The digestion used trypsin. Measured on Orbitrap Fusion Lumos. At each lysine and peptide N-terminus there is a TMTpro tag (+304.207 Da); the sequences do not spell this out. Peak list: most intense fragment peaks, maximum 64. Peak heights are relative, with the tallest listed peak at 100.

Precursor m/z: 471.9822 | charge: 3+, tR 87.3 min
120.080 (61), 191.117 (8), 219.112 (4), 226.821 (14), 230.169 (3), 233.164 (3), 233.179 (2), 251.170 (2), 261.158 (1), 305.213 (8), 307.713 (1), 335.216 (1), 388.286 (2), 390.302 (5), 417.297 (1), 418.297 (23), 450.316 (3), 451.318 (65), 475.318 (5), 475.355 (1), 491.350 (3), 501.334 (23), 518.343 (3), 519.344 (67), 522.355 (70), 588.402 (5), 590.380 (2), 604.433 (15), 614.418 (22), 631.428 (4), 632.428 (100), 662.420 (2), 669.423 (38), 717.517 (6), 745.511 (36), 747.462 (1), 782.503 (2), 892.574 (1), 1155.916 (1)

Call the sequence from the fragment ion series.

Precursor neutral mass is 1412.925 Da (m/z 471.9822, charge state 3+).

The y series is read from the C-terminus and starts from water plus a proton (19.018):
y1 451.318: +432.300 = K(+304.21)
y2 522.355: +71.037 = A
y3 669.423: +147.068 = F
y4 782.503: +113.080 = L/I
Intact peptide (MH+) less the final y ion: 631.43 = an unassigned stretch

b ladder (N-terminus first), start = proton (1.007):
b1 418.297: +417.290 = L/I with the terminal +304.21
b2 519.344: +101.047 = T
b3 632.428: +113.084 = L/I
b4 745.511: +113.083 = L/I
b5 892.574: +147.063 = F
Subtract the last b ion from the whole peptide (MH+, less water): 503.35 = a gap that may be A + K(+304.21) (this step gives no order)

LTLIFAK, calculated mass 1412.925 Da, is the peptide that was matched. The masses do not tell L from I, so that choice is not read from the ladders.

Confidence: confident, 99%
Peak assignments: 451.32 = y1; 522.36 = y2; 669.42 = y3; 335.22 = y3(2+); 782.50 = y4; 418.30 = b1; 519.34 = b2; 632.43 = b3; 745.51 = b4; 892.57 = b5; 501.33 = b2-18; 614.42 = b3-18; 390.30 = a1; 491.35 = a2; 604.43 = a3; 717.52 = a4; 191.12 = int. FA-28; 219.11 = int. FA; 233.16 = int. IF-28; 261.16 = int. IF; 120.08 = imm. F; 305.21 = intact tag